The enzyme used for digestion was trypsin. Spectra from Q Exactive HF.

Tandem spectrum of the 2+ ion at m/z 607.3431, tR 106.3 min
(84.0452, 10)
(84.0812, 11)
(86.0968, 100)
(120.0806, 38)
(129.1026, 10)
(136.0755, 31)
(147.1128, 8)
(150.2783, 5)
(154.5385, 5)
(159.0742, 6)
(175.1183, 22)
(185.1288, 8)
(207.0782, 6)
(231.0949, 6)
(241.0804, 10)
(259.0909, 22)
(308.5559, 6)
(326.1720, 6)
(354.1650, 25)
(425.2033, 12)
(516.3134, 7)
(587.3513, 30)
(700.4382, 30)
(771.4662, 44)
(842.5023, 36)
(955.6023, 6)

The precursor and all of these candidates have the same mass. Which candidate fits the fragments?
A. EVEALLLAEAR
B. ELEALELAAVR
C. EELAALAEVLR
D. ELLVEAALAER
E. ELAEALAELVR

EELAALAEVLR, choice C.

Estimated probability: 0.99
Marked peaks: 86.0968 -> immonium L/I | 771.4662 -> y(7) | 842.5023 -> y(8) | 587.3513 -> y(5) | 700.4382 -> y(6) | 354.1650 -> b(3)-H2O | 175.1183 -> y(1) | 259.0909 -> b(2) | 425.2033 -> b(4)-H2O | 84.0452 -> immonium E-H2O | 241.0804 -> b(2)-H2O | 185.1288 -> int. LA | 516.3134 -> y(4) | 231.0949 -> a(2) | 955.6023 -> y(9)